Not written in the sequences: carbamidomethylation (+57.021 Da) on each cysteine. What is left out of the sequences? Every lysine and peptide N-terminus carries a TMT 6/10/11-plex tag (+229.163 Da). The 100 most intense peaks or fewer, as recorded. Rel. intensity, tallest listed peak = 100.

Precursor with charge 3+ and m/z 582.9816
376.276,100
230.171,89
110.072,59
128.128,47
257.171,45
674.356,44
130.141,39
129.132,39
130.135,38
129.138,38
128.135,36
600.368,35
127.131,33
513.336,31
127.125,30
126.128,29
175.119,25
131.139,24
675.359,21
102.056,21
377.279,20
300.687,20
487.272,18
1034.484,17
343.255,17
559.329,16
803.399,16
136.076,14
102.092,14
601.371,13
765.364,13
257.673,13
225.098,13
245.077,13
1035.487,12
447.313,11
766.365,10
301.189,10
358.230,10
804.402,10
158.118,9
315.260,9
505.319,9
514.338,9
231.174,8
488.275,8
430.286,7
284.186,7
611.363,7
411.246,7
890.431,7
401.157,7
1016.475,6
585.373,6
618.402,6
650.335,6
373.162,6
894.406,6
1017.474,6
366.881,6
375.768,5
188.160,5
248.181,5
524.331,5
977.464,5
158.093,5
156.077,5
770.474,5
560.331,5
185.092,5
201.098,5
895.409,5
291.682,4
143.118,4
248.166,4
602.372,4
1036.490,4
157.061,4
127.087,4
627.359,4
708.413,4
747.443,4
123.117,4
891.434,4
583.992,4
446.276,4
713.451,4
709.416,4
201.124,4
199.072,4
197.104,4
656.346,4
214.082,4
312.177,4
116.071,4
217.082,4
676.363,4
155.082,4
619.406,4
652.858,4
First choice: ISEDESSGLSHK
Confidence: 0.99
Calculated mass: 1745.9201 Da; Precursor mass error: +1.6 ppm; Bonds covered: 11 of 11; Residues the ladder does not order: none
What each peak is: {"376.276": "y(1)+", "230.171": "tag ion", "110.072": "immonium H", "128.128": "reporter", "257.171": "y(2)++", "674.356": "b(4)+", "130.141": "reporter", "129.132": "reporter", "130.135": "reporter", "129.138": "reporter", "128.135": "reporter", "600.368": "y(3)+", "127.131": "reporter", "513.336": "y(2)+", "127.125": "reporter", "126.128": "reporter", "131.139": "reporter", "675.359": "b(4)+ isotope", "102.056": "immonium E", "377.279": "y(1)+ isotope", "300.687": "y(3)++", "1034.484": "b(8)+", "343.255": "b(1)+", "559.329": "b(3)+", "803.399": "b(5)+", "601.371": "y(3)+ isotope", "257.673": "y(2)++ isotope", "225.098": "internal-SH", "245.077": "internal-ED", "1035.487": "b(8)+ isotope", "301.189": "y(3)++ isotope", "804.402": "b(5)+ isotope", "315.260": "a(1)+", "514.338": "y(2)+ isotope", "231.174": "tag ion isotope", "430.286": "b(2)+", "890.431": "b(6)+", "1016.475": "b(8)-H2O+", "1017.474": "b(8)-H2O+ isotope", "977.464": "b(7)+", "770.474": "y(5)+", "560.331": "b(3)+ isotope", "291.682": "y(3)-H2O++", "602.372": "y(3)+ 2nd isotope", "1036.490": "b(8)+ 2nd isotope", "891.434": "b(6)+ isotope", "713.451": "y(4)+", "201.124": "internal-LS", "199.072": "internal-SE-H2O", "197.104": "internal-SH-CO", "656.346": "b(4)-H2O+", "217.082": "internal-SE", "676.363": "b(4)+ 2nd isotope"}
Probably mixed in: QEYDESGPSIVHR, charge 3, m/z 582.63; its peaks: y(1)+ 175.119, y(2)+ 312.177, y(3)+ 411.246, b(2)+ 487.272, y(4)+ 524.331, y(5)+ 611.363, b(3)+ 650.335, y(6)+ 708.413, b(4)+ 765.364, b(5)+ 894.406

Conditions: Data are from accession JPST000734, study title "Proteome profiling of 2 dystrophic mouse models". Sampled organism(s): Mus musculus. Recorded for this sample: strain: C57BL/6 background; material: tibialis anterior muscle; health: mixed: healthy and Duchenne muscular dystrophy models; time: 16 weeks of age; multiplexed genotypes: wild type, mdx, mdx52 (3 mice each); fraction: IEF fraction 61. The sample was digested using trypsin. Spectra were acquired by HCD fragmentation; the instrument was Q Exactive.